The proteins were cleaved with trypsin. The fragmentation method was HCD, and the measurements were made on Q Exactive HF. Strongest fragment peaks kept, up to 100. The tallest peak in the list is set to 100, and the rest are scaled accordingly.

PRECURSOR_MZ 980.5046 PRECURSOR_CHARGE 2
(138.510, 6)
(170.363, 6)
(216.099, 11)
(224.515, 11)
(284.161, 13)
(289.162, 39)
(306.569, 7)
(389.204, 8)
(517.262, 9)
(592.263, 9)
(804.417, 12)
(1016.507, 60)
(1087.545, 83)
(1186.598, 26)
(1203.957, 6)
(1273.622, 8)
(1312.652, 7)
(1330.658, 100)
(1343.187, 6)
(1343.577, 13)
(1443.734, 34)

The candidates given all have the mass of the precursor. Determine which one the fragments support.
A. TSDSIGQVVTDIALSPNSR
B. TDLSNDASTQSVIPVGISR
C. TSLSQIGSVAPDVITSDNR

Selected: C, TSLSQIGSVAPDVITSDNR.

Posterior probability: 0.99
Fragment ions: 289.162 y2, 592.263 y5, 804.417 y7, 1016.507 y9, 1087.545 y10, 1186.598 y11, 1273.622 y12, 1330.658 y13, 1443.734 y14, 389.204 b4, 517.262 b5, 1312.652 y13-H2O, 284.161 b3-H2O, 216.099 internal-SQ